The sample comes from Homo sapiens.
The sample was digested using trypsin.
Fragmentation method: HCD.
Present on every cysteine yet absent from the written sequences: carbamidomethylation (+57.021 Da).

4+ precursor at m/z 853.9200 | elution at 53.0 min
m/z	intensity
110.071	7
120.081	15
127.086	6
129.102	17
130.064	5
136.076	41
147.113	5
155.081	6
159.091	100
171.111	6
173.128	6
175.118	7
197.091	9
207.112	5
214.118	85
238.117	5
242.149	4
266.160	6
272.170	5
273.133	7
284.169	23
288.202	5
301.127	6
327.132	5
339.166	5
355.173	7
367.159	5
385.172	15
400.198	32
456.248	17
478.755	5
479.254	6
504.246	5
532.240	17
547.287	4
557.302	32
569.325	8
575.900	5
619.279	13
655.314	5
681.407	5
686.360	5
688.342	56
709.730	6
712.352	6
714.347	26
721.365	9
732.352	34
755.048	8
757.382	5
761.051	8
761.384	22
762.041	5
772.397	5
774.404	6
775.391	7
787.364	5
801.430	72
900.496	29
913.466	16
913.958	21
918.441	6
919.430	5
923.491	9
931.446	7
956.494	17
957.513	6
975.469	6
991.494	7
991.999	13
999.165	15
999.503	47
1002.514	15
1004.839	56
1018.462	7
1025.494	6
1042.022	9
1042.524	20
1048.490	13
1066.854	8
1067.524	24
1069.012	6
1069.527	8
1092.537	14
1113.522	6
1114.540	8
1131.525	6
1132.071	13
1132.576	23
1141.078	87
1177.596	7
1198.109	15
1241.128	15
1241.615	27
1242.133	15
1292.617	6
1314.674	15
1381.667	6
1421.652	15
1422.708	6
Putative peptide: VNWPGTEFSLPTTGVLYKEDNYVIMTTAHK with an M+1 precursor
Confidence: probable, 90%
Molecular formula: C156H235N37O47S
Intensity explained: 67%
Bonds covered: 22 of 29
From protein: Endoplasmic reticulum lectin 1 (ERLEC1, Q96DZ1)
Position in protein: 45-74
Residues the ladder does not order: V1-N2, P4-T6, G14-V15, L16-Y17, N21-Y22, T27-A28
Identified fragments: 159.091 is W immonium, 1141.078 is y20²⁺, 214.118 is b2, 801.430 is y7, 1004.839 is y27³⁺, 688.342 is y6, 136.076 is Y immonium, 557.302 is y5, 400.198 is b3, 900.496 is y8, 1132.576 is y20-NH3²⁺, 284.169 is y2, 761.384 is y20³⁺ isotope, 1042.524 is y18²⁺ isotope, 129.102 is y1-H2O, 532.240 is int PGTEF, 456.248 is y4, 913.466 is y15²⁺, 1421.652 is y12, 1314.674 is y23²⁺, 385.172 is int PGTE, 1241.128 is y22²⁺, 120.081 is F immonium, 1092.537 is y19²⁺, 1132.071 is y20-H2O²⁺, 991.999 is y17²⁺ isotope, 1042.022 is y18²⁺, 197.091 is b2-NH3, 761.051 is y20³⁺, 1066.854 is y28³⁺, 569.325 is int PTTGVL, 1114.540 is b10-NH3, 991.494 is y17²⁺, 110.071 is H immonium, 775.391 is y13²⁺, 1018.462 is b9, 1177.596 is y10, 931.446 is b8, 273.133 is int NW-CO, 155.081 is int PG, 1292.617 is y11, 127.086 is int PG-CO, 266.160 is y2-H2O, 1113.522 is b10-H2O, 301.127 is int NW, 1131.525 is b10, 147.113 is y1, 655.314 is b6